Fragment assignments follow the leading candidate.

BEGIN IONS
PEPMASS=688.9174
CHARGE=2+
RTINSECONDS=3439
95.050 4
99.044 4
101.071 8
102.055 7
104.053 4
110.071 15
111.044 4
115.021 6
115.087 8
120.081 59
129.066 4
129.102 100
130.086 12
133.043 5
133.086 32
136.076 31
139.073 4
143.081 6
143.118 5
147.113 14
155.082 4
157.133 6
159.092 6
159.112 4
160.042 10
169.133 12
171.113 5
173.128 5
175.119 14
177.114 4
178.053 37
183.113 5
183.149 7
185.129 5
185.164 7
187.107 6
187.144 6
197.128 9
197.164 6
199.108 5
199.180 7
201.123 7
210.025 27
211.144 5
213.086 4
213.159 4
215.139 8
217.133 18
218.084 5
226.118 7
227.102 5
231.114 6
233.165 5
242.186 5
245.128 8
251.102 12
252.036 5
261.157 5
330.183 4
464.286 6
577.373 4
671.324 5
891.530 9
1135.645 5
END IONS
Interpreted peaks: 147.113: y1, 464.286: y4, 577.373: y5, 891.530: y8, 1135.645: y10, 242.186: b2, 129.102: y1-H2O, 130.086: y1-NH3, 101.071: imm. Q, 120.081: imm. F
Possible sequences:
#1 KIPFSQVIFGLK: highly likely
Modifications: none; Formula: C68H109N15O15; Matched intensity: 33%; Neutral mass: 1375.820 Da

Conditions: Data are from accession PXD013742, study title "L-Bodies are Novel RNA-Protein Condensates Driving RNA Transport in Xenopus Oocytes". Source organism: Xenopus laevis. Protein cleavage by trypsin. Measured on Q Exactive.